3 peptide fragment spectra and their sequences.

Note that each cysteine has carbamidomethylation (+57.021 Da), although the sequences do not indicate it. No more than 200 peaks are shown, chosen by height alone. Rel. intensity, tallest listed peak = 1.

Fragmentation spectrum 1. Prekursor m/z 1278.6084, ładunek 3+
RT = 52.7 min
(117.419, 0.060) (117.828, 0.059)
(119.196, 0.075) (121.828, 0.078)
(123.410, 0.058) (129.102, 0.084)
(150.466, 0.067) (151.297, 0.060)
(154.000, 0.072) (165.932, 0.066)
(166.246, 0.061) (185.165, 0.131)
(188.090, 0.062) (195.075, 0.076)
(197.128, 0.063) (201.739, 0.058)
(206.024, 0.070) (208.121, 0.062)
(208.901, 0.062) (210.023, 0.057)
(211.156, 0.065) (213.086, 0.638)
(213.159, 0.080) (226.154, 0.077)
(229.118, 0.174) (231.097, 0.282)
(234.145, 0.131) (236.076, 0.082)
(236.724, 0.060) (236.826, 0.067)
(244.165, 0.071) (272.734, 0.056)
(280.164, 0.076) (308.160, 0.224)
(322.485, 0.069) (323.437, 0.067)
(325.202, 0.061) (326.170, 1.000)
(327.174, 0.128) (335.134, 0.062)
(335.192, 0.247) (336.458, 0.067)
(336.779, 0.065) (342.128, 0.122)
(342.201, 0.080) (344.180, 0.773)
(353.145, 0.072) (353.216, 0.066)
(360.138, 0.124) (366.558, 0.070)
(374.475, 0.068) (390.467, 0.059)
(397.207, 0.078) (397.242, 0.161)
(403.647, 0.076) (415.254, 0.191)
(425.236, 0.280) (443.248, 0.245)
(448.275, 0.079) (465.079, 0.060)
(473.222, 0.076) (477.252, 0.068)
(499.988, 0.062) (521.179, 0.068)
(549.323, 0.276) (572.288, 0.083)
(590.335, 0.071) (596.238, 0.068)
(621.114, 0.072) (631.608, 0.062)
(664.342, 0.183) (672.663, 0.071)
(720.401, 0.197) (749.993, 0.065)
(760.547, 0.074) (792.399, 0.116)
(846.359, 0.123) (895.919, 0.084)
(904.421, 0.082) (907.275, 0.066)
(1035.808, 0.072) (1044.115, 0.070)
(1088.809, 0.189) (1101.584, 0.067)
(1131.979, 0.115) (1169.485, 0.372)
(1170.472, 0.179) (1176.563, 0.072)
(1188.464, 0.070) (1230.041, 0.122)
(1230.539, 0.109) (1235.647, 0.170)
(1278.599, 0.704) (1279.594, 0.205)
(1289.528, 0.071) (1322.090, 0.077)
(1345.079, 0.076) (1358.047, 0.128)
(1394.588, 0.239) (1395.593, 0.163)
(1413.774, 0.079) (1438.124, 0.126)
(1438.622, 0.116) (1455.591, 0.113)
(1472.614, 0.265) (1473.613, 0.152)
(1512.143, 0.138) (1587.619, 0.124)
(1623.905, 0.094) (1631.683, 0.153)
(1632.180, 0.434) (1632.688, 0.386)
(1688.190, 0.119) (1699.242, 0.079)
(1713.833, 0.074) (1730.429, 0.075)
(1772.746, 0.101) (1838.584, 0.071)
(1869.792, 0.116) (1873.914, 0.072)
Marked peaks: 129.10 = y1-H2O, 213.09 = b2-H2O, 231.10 = b2, 234.15 = y2, 326.17 = b3-H2O, 327.17 = b3-H2O M+1, 335.19 = y3, 342.13 = int(ETE-H2O), 342.20 = int(LVE), 344.18 = b3, 360.14 = int(ETE), 397.21 = int(PALD), 415.25 = a4, 425.24 = b4-H2O, 443.25 = b4, 448.28 = y4, 549.32 = y5, 572.29 = b5, 664.34 = y6, 792.40 = y7, 904.42 = y8-NH3, 1278.60 = precursor+++
Top hit: ETLVEPGSFSQQNGEHPKPALDTGYETEQDTITSK
Confidence in the match: 90%

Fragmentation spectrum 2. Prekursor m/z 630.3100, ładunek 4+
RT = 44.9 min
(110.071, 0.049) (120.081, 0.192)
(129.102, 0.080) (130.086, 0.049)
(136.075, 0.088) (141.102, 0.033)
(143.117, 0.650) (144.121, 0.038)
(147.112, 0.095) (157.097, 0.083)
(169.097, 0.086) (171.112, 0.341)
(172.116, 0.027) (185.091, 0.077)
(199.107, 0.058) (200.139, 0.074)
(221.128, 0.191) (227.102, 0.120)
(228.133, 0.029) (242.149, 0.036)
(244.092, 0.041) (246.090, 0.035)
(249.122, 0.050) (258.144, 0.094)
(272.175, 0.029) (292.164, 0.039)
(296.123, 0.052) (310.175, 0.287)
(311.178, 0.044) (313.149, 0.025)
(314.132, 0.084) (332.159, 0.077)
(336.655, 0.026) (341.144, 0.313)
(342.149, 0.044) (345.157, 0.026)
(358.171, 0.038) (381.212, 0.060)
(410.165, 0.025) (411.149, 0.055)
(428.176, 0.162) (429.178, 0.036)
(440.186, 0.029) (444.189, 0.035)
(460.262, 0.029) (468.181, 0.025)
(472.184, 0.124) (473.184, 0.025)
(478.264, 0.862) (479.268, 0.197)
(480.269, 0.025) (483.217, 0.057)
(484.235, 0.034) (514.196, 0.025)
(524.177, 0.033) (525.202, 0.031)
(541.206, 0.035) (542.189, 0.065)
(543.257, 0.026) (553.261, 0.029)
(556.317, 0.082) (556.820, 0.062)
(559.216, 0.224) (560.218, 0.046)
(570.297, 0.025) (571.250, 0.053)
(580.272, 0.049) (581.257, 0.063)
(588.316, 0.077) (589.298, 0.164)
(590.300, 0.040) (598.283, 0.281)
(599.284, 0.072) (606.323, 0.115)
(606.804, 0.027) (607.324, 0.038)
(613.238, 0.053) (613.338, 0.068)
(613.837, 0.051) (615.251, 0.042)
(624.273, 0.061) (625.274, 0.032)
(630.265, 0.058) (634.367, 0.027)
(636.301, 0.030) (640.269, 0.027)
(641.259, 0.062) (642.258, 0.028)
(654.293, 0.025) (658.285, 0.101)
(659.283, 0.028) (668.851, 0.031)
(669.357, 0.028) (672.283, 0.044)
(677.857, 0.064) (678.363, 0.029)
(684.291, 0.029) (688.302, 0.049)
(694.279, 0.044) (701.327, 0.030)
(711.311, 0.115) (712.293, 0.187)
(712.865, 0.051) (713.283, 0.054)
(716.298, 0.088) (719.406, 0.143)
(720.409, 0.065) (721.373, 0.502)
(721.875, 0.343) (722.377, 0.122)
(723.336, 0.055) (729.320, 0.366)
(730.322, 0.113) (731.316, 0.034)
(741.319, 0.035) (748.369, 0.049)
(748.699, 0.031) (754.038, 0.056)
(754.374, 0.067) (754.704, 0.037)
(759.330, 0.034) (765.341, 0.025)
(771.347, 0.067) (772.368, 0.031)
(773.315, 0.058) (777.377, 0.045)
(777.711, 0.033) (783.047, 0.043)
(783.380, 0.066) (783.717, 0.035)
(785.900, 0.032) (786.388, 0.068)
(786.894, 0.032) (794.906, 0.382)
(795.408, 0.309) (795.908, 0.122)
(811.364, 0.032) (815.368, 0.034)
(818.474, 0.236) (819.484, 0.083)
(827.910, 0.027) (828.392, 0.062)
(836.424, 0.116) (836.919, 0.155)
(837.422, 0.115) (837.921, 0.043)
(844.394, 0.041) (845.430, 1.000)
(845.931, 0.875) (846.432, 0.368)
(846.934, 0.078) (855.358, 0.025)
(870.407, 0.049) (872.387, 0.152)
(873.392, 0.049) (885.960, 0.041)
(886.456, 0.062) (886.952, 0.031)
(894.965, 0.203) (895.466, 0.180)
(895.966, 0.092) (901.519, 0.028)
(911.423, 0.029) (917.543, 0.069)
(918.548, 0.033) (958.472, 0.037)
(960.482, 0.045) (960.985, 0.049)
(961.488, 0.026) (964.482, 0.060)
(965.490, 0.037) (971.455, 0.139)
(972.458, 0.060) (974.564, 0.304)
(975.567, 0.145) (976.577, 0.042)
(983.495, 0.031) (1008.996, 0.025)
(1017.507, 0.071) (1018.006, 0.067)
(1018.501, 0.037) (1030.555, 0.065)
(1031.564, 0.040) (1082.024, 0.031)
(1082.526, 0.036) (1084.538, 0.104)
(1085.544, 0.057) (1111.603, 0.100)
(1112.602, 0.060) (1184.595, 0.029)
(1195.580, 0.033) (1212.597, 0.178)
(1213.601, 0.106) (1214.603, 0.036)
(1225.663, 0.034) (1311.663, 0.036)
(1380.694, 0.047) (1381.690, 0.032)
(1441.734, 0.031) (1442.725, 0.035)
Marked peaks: 110.07 = immonium H, 120.08 = immonium F, 129.10 = y1-H2O, 130.09 = y1-NH3, 136.08 = immonium Y, 141.10 = int(PA-CO), 143.12 = a2, 144.12 = a2 M+1, 147.11 = y1, 157.10 = int(GV), 169.10 = int(PA), 171.11 = b2, 172.12 = b2 M+1, 185.09 = int(SP), 199.11 = int(PE-CO), 221.13 = int(TF-CO), 227.10 = int(PE), 242.15 = int(IQ), 244.09 = int(EN), 246.09 = int(NM), 249.12 = int(TF), 258.14 = b3, 292.16 = y2-H2O, 296.12 = int(SPE-H2O), 310.18 = y2, 311.18 = y2 M+1, 314.13 = int(SPE), 332.16 = int(PAY), 341.14 = int(PEN), 342.15 = int(PEN) M+1, 345.16 = int(NMV), 381.21 = y3, 428.18 = int(SPEN), 429.18 = int(SPEN) M+1, 468.18 = int(SENH), 472.18 = int(PENM), 473.18 = int(PENM) M+1, 478.26 = y4, 479.27 = y4 M+1, 480.27 = y4 M+2, 484.24 = b5, 556.32 = y10++, 556.82 = y10++ M+1, 571.25 = int(PENMV), 580.27 = b6-H2O, 581.26 = b6-NH3, 589.30 = y5-NH3, 590.30 = y5-NH3 M+1, 598.28 = b6, 599.28 = b6 M+1, 606.32 = y5, 607.32 = y5 M+1, 613.34 = y11++, 613.84 = y11++ M+1, 668.85 = y12-H2O++, 669.36 = y12-H2O++ M+1, 677.86 = y12++, 678.36 = y12++ M+1, 701.33 = a7, 711.31 = b7-H2O, 712.29 = b7-NH3, 712.87 = y13-NH3++, 719.41 = y6, 720.41 = y6 M+1, 721.37 = y13++, 721.88 = y13++ M+1, 722.38 = y13++ M+2, 729.32 = b7, 730.32 = b7 M+1, 754.04 = y20+++, 754.37 = y20+++ M+1, 754.70 = y20+++ M+2, 783.05 = y21+++, 783.38 = y21+++ M+1, 783.72 = y21+++ M+2, 785.90 = y14-H2O++, 786.39 = y14-NH3++, 786.89 = y14-NH3++ M+1, 794.91 = y14++, 795.41 = y14++ M+1, 795.91 = y14++ M+2, 811.36 = b8-NH3, 818.47 = y7, 819.48 = y7 M+1, 828.39 = b8, 836.42 = y15-H2O++, 836.92 = y15-NH3++, 837.42 = y15-NH3++ M+1, 837.92 = y15-NH3++ M+2, 845.43 = y15++, 845.93 = y15++ M+1, 846.43 = y15++ M+2, 846.93 = y15++ M+3, 885.96 = y16-H2O++, 886.46 = y16-NH3++, 886.95 = y16-NH3++ M+1, 894.97 = y16++, 895.47 = y16++ M+1, 895.97 = y16++ M+2, 911.42 = b9-H2O, 917.54 = y8, 918.55 = y8 M+1, 960.48 = y17++, 960.99 = y17++ M+1, 961.49 = y17++ M+2, 974.56 = y9, 975.57 = y9 M+1, 976.58 = y9 M+2, 1009.00 = y18-NH3++, 1017.51 = y18++, 1018.01 = y18++ M+1, 1018.50 = y18++ M+2, 1082.02 = y19++, 1082.53 = y19++ M+1, 1225.66 = y11, 1441.73 = y13
Top hit: AVSPENMVTFSENHGVVIQPAYK selected as M+1
Confidence in the match: 90%

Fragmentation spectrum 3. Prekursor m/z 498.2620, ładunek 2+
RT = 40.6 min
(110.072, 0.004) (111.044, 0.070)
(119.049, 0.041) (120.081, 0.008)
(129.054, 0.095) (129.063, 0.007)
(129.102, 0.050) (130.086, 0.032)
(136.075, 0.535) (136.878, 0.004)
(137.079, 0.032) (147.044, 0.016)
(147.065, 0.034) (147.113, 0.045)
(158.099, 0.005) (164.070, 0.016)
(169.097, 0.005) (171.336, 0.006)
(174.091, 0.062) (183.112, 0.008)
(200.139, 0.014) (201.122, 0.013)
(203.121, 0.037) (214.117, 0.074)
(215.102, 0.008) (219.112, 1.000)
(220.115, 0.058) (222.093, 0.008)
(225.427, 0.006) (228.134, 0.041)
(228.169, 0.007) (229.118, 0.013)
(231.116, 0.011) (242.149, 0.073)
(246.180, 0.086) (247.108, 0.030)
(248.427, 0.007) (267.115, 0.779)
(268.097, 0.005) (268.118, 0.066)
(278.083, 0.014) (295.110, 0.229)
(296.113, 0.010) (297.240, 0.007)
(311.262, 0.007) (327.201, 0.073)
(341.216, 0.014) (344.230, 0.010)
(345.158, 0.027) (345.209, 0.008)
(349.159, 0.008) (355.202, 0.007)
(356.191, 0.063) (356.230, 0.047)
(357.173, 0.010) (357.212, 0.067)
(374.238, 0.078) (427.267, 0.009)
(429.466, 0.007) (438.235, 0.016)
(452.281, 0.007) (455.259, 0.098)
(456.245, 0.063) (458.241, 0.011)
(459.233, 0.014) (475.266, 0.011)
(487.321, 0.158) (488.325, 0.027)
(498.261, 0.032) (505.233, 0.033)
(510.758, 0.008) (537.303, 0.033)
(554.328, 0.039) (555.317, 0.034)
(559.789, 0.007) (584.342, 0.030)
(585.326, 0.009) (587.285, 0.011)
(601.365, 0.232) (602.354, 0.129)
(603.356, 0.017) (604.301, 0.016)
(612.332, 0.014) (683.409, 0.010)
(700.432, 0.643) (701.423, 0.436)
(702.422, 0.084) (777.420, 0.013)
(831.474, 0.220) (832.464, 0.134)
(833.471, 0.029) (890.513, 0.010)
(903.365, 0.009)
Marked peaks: 129.10 = y1-H2O, 130.09 = y1-NH3, 136.08 = immonium Y, 137.08 = immonium Y M+1, 147.11 = y1, 200.14 = int(QV-CO), 201.12 = int(N(+0.98)L-CO), 203.12 = int(MV-CO), 215.10 = int(VN(+0.98)), 228.13 = int(QV), 228.17 = y2-H2O, 229.12 = int(N(+0.98)L), 231.12 = int(MV), 242.15 = int(LQ), 246.18 = y2, 267.12 = a2, 268.12 = a2 M+1, 295.11 = b2, 296.11 = b2 M+1, 341.22 = int(LQV), 356.23 = y3-H2O, 357.17 = int(N(+0.98)LQ), 357.21 = y3-NH3, 374.24 = y3, 456.25 = int(VN(+0.98)LQ), 487.32 = y4, 488.33 = y4 M+1, 498.26 = precursor++, 585.33 = y5-NH3, 602.35 = y5, 603.36 = y5 M+1, 701.42 = y6, 702.42 = y6 M+1, 832.46 = y7, 833.47 = y7 M+1
Top hit: YMVN(+0.98)LQVK
Confidence in the match: 98%

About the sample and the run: The specimen is from Homo sapiens. Digestion of the proteins employed trypsin. Fragmentation mode: HCD.